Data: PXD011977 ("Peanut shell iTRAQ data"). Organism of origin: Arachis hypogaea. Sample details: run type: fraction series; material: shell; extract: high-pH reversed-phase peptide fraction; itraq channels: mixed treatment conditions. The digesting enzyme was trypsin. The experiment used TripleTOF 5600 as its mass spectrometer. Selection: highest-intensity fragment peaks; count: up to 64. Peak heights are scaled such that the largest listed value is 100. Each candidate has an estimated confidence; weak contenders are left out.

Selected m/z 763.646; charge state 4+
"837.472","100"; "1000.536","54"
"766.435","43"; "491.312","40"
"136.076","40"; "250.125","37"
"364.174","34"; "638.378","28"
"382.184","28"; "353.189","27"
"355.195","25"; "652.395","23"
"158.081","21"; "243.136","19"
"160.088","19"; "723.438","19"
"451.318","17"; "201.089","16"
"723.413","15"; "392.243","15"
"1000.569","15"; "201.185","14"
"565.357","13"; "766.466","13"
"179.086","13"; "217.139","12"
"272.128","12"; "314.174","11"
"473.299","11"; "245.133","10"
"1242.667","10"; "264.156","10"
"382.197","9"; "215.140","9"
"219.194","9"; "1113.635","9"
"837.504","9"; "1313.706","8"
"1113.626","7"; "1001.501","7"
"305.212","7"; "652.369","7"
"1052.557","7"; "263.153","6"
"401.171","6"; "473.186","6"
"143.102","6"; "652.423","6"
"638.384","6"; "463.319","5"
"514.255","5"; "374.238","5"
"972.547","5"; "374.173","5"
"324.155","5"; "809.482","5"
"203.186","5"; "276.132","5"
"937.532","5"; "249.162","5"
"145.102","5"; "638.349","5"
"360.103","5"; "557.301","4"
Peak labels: 451.32 [y1] | 565.36 [y2] | 652.40 [y3] | 723.44 [y4] | 937.53 [y6] | 1052.56 [y7] | 392.24 [b1] | 491.31 [b2] | 638.38 [b3] | 766.44 [b4] | 837.47 [b5] | 1000.54 [b6] | 1113.63 [b7] | 1242.67 [b8] | 1313.71 [b9] | 473.30 [b2-H2O] | 463.32 [a2] | 809.48 [a5] | 972.55 [a6] | 201.09 [internal-EA] | 215.14 [internal-IE-CO] | 243.14 [internal-IE] | 245.13 [internal-IM] | 276.13 [internal-FQ] | 360.10 [internal-EDD] | 374.17 [internal-EIM] | 473.19 [internal-LEDD] | 136.08 [Y immonium] | 305.21 [intact tag]
Proposed peptide: [+304.2054]-SVFQAYIEAAEIMLEDDVASNK[+304.2054]
Match probability: 99%
Modified residues: an iTRAQ 8-plex tag on the N-terminus and an iTRAQ 8-plex tag on K22
Calculated mass: 3050.5732 Da
Intensity explained: 54%
Bonds covered: 15 of 21
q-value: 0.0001
Neutral mass: 3050.555 Da